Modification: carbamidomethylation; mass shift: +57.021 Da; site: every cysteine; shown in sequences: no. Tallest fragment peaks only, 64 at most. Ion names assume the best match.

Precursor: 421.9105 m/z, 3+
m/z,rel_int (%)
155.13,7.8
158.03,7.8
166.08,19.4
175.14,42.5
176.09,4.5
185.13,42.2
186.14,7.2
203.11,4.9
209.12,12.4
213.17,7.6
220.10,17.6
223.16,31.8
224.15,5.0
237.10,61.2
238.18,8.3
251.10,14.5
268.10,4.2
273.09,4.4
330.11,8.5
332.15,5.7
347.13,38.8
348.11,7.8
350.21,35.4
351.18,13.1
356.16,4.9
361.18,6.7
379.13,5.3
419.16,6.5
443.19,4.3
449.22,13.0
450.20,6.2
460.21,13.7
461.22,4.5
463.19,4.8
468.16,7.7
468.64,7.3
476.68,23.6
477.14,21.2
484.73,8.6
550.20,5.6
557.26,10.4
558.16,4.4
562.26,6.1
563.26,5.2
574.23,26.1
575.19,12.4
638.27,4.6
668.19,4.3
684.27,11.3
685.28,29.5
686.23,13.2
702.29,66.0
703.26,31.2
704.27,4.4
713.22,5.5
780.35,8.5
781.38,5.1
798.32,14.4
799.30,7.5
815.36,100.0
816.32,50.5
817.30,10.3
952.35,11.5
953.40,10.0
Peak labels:
158.03 → y1-NH3
175.14 → y1
185.13 → a2
213.17 → b2
330.11 → y3-NH3
347.13 → y3
443.19 → y4-NH3
449.22 → b4
460.21 → y4
461.22 → y4 M+1
476.68 → y8²⁺
557.26 → y5-NH3
558.16 → y5-NH3 M+1
562.26 → b5
574.23 → y5
575.19 → y5 M+1
684.27 → y6-H2O
685.28 → y6-NH3
686.23 → y6-NH3 M+1
702.29 → y6
703.26 → y6 M+1
798.32 → y7-NH3
799.30 → y7-NH3 M+1
815.36 → y7
816.32 → y7 M+1
952.35 → y8
Best candidate: VIVHIQNLGDR
Est. probability: 0.99
Modifications: none | Calculated mass: 1262.7095 Da | Mass error: +0.1 ppm | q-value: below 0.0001 | Protein match: Clostridial hydrophobic (Tery_2459, Q112A3) | Residues: 307-317 | Precursor neutral mass: 1262.710 Da

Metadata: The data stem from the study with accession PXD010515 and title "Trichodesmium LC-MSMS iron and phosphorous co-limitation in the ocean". Taxonomy: Trichodesmium erythraeum IMS101. Sample conditions: strain: IMS101. For digestion, trypsin was used. Spectra from Orbitrap Fusion. Fragment m/z values are accurate only to about 0.5.